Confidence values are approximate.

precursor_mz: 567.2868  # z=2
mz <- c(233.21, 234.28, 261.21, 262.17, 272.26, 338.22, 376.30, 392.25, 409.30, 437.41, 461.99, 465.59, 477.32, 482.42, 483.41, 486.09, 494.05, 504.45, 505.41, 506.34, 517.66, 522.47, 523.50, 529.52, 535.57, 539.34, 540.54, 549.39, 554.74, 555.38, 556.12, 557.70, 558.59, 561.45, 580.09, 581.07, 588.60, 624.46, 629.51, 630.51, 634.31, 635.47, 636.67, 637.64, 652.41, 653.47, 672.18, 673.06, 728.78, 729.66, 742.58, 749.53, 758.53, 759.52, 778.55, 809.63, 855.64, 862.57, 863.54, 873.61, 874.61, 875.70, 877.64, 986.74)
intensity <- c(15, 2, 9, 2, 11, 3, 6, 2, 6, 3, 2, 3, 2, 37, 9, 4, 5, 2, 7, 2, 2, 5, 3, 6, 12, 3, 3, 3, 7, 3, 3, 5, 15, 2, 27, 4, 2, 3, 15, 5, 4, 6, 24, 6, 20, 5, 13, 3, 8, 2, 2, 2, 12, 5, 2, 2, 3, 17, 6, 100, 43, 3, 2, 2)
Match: FIDEM(ox)PLPR
Match probability: 99%
Modified residues: oxidation on M5
Theoretical neutral mass: 1132.5587 Da
Mass error: +0.3 ppm
Backbone bonds with an ion: 6 of 8
Order taken from the database: P6-L7, P8-R9
Fragment ions: 233.21 = a2, 261.21 = b2, 272.26 = y2, 376.30 = b3, 437.41 = y7++, 482.42 = y4, 483.41 = y4 M+1, 494.05 = y8++, 505.41 = b4, 506.34 = b4 M+1, 558.59 = prec-H2O++, 629.51 = y5, 630.51 = y5 M+1, 634.31 = b5-H2O, 652.41 = b5, 653.47 = b5 M+1, 758.53 = y6, 759.52 = y6 M+1, 862.57 = b7, 863.54 = b7 M+1, 873.61 = y7, 874.61 = y7 M+1

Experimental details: The sample was obtained from Selaginella moellendorffii. Sample details: run type: fraction series; material: green tissue; extract: native protein extract, size exclusion chromatography; fraction: SEC fraction 05. Proteins were digested with trypsin. The measurements were made on Orbitrap Fusion Lumos. Low-resolution MS/MS; allow 0.5 m/z on fragment masses.